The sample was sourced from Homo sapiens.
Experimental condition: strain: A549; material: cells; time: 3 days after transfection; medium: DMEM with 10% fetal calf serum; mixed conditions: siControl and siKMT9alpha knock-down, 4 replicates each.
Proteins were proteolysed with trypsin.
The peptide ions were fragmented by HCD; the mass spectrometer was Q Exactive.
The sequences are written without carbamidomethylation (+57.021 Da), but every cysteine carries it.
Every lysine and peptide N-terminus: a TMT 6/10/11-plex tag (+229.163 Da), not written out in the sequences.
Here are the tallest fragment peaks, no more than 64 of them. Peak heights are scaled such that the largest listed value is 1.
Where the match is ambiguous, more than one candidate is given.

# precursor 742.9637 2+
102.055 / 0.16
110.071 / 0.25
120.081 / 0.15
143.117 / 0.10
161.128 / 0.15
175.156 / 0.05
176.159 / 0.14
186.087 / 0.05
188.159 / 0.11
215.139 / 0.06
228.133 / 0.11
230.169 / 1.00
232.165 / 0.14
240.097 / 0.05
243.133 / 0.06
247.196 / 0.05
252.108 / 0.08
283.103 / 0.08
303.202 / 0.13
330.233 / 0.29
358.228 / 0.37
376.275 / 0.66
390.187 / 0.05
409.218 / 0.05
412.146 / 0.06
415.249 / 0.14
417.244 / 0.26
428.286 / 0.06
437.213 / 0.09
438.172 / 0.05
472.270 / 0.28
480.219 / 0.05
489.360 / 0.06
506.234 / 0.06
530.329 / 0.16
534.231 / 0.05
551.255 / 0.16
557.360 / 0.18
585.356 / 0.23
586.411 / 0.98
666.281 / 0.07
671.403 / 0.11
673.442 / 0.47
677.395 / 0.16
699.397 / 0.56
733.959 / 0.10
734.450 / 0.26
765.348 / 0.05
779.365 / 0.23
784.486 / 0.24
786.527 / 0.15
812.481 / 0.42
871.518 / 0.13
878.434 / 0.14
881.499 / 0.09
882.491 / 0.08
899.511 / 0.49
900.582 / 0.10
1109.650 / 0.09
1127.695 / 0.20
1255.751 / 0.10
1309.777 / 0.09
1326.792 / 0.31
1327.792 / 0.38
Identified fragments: 376.275 = y1; 489.360 = y2; 586.411 = y3; 673.442 = y4; 786.527 = y5; 1127.695 = y9; 358.228 = b1; 415.249 = b2; 472.270 = b3; 585.356 = b4; 699.397 = b5; 812.481 = b6; 899.511 = b7; 1109.650 = b9; 881.499 = b7-H2O; 882.491 = b7-NH3; 330.233 = a1; 557.360 = a4; 671.403 = a5; 784.486 = a6; 871.518 = a7; 733.959 = p-H2O^2+; 734.450 = p-NH3^2+; 228.133 = LN internal; 230.169 = intact tag
Peptide call: QGGLNLSPLK (99%)
Monoisotopic mass: 1483.9128 Da
Precursor mass error: +0.0 ppm
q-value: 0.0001
Source protein: Protein CMSS1 (CMSS1, Q9BQ75)
Residues: 222-231
Measured neutral mass: 1483.913 Da
Stretches of unproven order: none